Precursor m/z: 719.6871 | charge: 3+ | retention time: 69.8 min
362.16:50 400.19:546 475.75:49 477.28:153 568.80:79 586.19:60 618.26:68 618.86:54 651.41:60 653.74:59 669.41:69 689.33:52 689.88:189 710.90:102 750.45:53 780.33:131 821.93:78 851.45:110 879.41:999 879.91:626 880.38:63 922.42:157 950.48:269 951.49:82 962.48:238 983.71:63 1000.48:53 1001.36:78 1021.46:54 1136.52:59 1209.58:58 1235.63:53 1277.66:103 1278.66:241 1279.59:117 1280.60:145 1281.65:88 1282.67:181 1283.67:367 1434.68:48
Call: [TMTpro]-DC[Carbamidomethyl]ALDAWVAAGHADPQR
Probability: 99%
Other candidates: none
Molecular formula: C86[13C]7H142N26[15N]2O29S
Calculated mass: 2156.0394 Da
Precursor error: +0.0 ppm
Backbone bonds with an ion: 11 of 16
Source protein: Small ribosomal subunit biogenesis GTPase RsgA (rsgA, A0A291QFY2)
Taxon: Streptomyces formicae
Stretches of unproven order: D1-A3, L4-D5, P15-R17
Annotated peaks: 400.19 is y3 +PQR; 586.19 is y5 +AD; 362.16 is y6++ +H; 780.33 is y7 +G; 851.45 is y8 +A; 922.42 is y9 +A; 1021.46 is y10 +V; 1278.66 is y12 +AW; 651.41 is b3 +[TMTpro]-DC[Carbamidomethyl]A; 950.48 is b6 +LDA; 475.75 is b6++; 1136.52 is b7 +W; 568.80 is b7++; 1235.63 is b8 +V; 618.26 is b8++; 653.74 is b9++ +A; 689.33 is b10++ +A; 1434.68 is b11 +G; 821.93 is b13++ +HA; 879.91 is b14++ +D; 951.49 is b6 isotope; 1279.59 is y12 isotope

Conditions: The material is from Streptomyces formicae. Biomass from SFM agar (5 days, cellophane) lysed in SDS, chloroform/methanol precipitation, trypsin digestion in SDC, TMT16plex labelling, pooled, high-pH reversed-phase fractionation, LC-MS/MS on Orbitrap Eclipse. Recorded for this sample: material: whole-cell biomass; medium: SFM agar; time: 5 days growth. Digestion was done with trypsin. Fragment spectra were generated by CID and measured on Orbitrap Eclipse. Fragment m/z values are accurate only to about 0.5.